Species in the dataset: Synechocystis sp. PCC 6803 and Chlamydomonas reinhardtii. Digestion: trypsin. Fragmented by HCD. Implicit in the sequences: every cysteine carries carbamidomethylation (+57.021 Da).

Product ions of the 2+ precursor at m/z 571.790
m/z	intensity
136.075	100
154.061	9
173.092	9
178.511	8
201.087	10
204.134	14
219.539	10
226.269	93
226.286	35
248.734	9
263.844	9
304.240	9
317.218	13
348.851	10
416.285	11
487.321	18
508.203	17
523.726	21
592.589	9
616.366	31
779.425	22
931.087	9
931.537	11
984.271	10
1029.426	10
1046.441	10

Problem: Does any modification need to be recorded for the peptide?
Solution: No reportable modification.

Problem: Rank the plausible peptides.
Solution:
1) EAYYEAVLGK, 0.99

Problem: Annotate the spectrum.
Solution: imm(Y) at 136.075 | a2 at 173.092 | b2 at 201.087 | y2 at 204.134 | y3 at 317.218 | y4 at 416.285 | y5 at 487.321 | y6 at 616.366 | y7 at 779.425

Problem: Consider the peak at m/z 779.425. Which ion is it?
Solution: The ion observed at m/z 779.425 is y7. It represents the last 7 residues (YEAVLGK), charge 1+.

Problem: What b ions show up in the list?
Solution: b2.

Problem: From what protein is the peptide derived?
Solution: Uncharacterized protein (CHLRE_12g532100v5, A0A2K3D4W3, Chlamydomonas reinhardtii), residues 296 to 305.

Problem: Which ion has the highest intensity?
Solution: m/z 136.075 corresponds to imm(Y), i.e. the immonium ion of tyrosine.